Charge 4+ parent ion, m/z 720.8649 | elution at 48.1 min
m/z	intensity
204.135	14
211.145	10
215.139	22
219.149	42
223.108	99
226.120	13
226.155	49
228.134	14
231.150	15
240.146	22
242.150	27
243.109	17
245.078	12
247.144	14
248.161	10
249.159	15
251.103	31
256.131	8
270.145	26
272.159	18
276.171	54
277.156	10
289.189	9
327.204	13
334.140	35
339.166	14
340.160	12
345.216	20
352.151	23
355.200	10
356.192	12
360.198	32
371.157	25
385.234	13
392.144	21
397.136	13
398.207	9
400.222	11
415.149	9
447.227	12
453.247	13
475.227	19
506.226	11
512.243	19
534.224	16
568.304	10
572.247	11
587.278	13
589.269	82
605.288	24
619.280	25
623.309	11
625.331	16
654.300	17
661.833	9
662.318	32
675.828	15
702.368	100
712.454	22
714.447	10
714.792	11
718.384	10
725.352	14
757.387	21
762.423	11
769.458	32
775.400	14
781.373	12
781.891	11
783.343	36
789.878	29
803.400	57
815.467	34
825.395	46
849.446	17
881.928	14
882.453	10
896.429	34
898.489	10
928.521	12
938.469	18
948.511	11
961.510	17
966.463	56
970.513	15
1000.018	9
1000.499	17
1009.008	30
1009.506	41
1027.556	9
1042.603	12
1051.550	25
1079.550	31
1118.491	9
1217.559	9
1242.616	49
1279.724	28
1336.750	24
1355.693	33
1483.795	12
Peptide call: SYTITGLQPGTDYKIYLYTLNDNAR
Probability correct: 99%
Elemental formula: C130H198N32O42
Theoretical neutral mass: 2879.4341 Da
Mass error: -1.3 ppm
Bonds covered: 14 of 24
Source protein: Fibronectin (FN1, P02751)
Species: Homo sapiens
Measured neutral mass: 2879.430 Da
Peaks accounted for: 223.108 (a2) | 251.103 (b2) | 256.131 (PGT internal) | 272.159 (ITG internal) | 334.140 (b3-18) | 352.151 (b3) | 360.198 (y3) | 371.157 (PGTD internal) | 400.222 (TGLQ internal) | 447.227 (b4-18) | 475.227 (y4) | 534.224 (PGTDY internal) | 572.247 (y5-17) | 589.269 (y5) | 605.288 (b6-18) | 623.309 (b6) | 662.318 (PGTDYK internal) | 718.384 (b7-18) | 803.400 (y7) | 961.510 (b9) | 966.463 (y8) | 1000.499 (b10-18) | 1009.008 (y17(2+)) | 1009.506 (y17(2+) 13C) | 1079.550 (y9) | 1217.559 (b12-17) | 1242.616 (y10) | 1355.693 (y11) | 1483.795 (y12)

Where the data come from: Source organism: Homo sapiens. Conditions of this sample: strain: primary adipose-derived stem cells; medium: StemPro E8 serum- and albumin-free medium; time: 24 h preconditioning; method: nanoUPLC C18 reversed phase, Q Exactive Plus, positive mode, label-free. The proteins underwent trypsin digestion. Peptide fragmentation: HCD.